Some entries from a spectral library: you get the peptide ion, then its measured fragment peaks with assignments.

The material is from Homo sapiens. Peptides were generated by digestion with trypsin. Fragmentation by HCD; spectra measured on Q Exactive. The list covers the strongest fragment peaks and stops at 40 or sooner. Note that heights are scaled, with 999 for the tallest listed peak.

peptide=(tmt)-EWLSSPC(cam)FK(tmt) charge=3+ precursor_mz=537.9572
120.081 141 F immonium
133.043 47 C(cam) immonium
198.127 76
208.108 86
230.095 239 internal PC(cam)-CO
230.170 438 cleaved tag
248.180 96
258.090 218 internal PC(cam)
259.152 69
280.110 72
297.144 179
299.061 75
315.155 143
315.693 74
331.218 129 a1
333.186 52
342.190 57 y3^2+
359.212 584 b1
376.275 816 y1
386.192 98
390.717 206 y4^2+
433.261 64
447.312 275
517.296 190 a2
523.343 999 y2
545.291 847 b2
560.394 130
630.382 96 a3
658.375 495 b3
666.345 59 y3-NH3
683.373 779 y3
689.440 87
717.411 58 a4
727.396 379 b4-H2O
745.408 345 b4
760.476 47
780.427 235 y4
804.443 135 a5
814.429 150 b5-H2O
832.440 150 b5
Confidence in the match: 99%

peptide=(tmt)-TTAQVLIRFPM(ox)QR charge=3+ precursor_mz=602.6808
120.081 40 F immonium
175.119 196 y1
230.170 229 cleaved tag
248.181 60
286.151 46 y2-NH3
303.177 49 y2
316.184 77
331.218 71 b1
376.277 75
414.209 47
432.265 73 b2
466.241 43
483.267 142 y4-CH4SO
503.302 175 b3
520.330 70
542.856 55
552.996 161
556.853 118 b8^2+
566.673 40
567.005 51
581.347 999 precursor-CH4SO^3+
598.006 42
616.390 173
630.336 103 y5-CH4SO
630.387 55 b9^2+
631.362 336 b4
720.434 56
730.430 209 b5
757.440 48
769.412 111
770.963 39
784.456 53
792.953 172
793.455 186
793.959 255
843.513 142 b6
882.494 120
956.595 53 b7
995.579 106
1094.644 46
Confidence in the match: 99%

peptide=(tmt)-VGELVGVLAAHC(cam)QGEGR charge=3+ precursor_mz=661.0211
158.093 41 y1-NH3
175.119 59 y1
209.104 66 internal AH
230.170 157 cleaved tag
232.141 192 y2
248.181 67
298.097 67 internal HC(cam)
329.239 73 b1
364.232 41
376.276 73
386.260 43 b2
392.742 62
418.205 95 y4
422.180 175 y7^2+
457.700 40 y8^2+
487.308 59 a3
515.303 438 b3
529.237 54 y5-NH3
546.264 130 y5
560.361 42
600.392 90 a4
617.383 41
628.388 564 b4
689.269 54 y6-NH3
699.461 46 a5
706.295 429 y6
727.456 226 b5
750.364 43
783.475 45
784.478 999 b6
843.354 274 y7
855.552 122 a7
883.546 407 b7
914.391 269 y8
985.427 285 y9
996.630 103 b8
1067.667 89 b9
1098.512 177 y10
1138.705 67 b10
1254.602 94 y12
Confidence in the match: 99%

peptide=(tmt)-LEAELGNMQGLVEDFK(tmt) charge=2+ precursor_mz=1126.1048
138.055 45
176.160 47
188.160 55
230.171 999 cleaved tag
315.260 260 a1
343.255 321 b1
376.277 359 y1
444.303 154 a2
472.298 543 b2
515.340 71 a3
523.345 840 y2
543.335 197 b3
638.370 130 y3
644.384 170 a4
672.378 709 b4
767.416 258 y4
785.464 297 b5
842.485 195 b6
849.727 36
866.482 117 y5
928.529 150 a7
956.527 270 b7
957.518 62
979.565 39 y6
1036.586 226 y7
1087.564 120 b8
1089.468 35
1118.101 107
1132.158 35
1215.625 68 b9
1255.625 39 b10-NH3
1272.647 155 b10
1277.697 39
1355.898 41
1466.752 57 y11
1484.813 61 b12
1614.854 49
1729.877 53
2079.044 61
2094.069 60
Confidence in the match: 99%

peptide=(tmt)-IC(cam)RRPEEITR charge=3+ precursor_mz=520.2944
149.045 138
158.092 121 y1-NH3
167.055 296
175.119 575 y1
176.159 99
230.170 314 cleaved tag
299.062 869
343.254 181 b1
344.976 194
345.976 256
356.144 105 internal PEE
360.028 116
372.697 97 y6^2+
381.548 95
387.236 256
389.251 185 y3
408.246 114 b4^2+
416.037 98
475.949 140
484.284 290
484.617 293
489.957 538
500.282 302 y4-H2O
506.287 378
508.944 102
514.619 999 precursor-NH3^3+
518.293 171 y4
554.795 192
563.304 153
577.304 252 b7-NH3^2+
585.817 132 b7^2+
619.848 126
655.869 118
671.357 125
684.356 95
692.361 116
692.860 361
701.378 117
701.886 175
744.389 566 y6
Confidence in the match: 99%